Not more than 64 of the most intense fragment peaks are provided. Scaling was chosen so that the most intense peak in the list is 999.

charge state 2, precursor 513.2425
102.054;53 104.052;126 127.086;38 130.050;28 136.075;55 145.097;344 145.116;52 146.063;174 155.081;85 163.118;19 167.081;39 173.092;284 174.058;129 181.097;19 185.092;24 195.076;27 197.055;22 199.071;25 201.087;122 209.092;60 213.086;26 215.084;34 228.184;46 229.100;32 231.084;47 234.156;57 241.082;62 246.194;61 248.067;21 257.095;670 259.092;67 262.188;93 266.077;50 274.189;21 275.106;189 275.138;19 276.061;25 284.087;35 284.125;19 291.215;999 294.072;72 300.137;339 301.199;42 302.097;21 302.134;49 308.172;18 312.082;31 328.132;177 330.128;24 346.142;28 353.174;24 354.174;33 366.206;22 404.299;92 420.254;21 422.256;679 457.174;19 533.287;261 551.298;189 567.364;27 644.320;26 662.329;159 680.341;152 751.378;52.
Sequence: [Acetyl]-MTAEEMK[iTRAQ4plex] (very strong)
Modifications: acetylation on the N-terminus and an iTRAQ 4-plex tag on K7
Molecular formula: C39[13C]3H72N9[15N]O15S2
Calculated monoisotopic mass: 1024.4691 Da
Matched intensity: 75%
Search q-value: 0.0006
From protein: Peptidyl-prolyl cis-trans isomerase FKBP4 (FKBP4, Q02790)
Taxon: Homo sapiens
Order taken from the database: none
Matched peaks: y1+ at 291.215, y2+ at 422.256, b2-H2O+ at 257.095, internal TA-CO at 145.097, internal TA at 173.092, y3-H2O+ at 533.287, b2+ at 275.106, y3+ at 551.298, b3-H2O+ at 328.132, a1+ at 146.063, y4-H2O+ at 662.329, y4+ at 680.341, b1+ at 174.058, imm. M at 104.052, internal AE at 201.087, internal TA-H2O at 155.081, internal EE at 259.092, internal EE-H2O at 241.082, imm. E at 102.054, y5+ at 751.378, internal TAE at 302.134, b3+ at 346.142, internal AEE at 330.128, y1-NH3+ at 274.189, b4-H2O+ at 457.174, internal TAE-H2O at 284.125

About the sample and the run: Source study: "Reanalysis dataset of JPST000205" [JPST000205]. The biological source of the sample is Homo sapiens. The peptides result from digestion with trypsin. Acquired on LTQ Orbitrap Velos.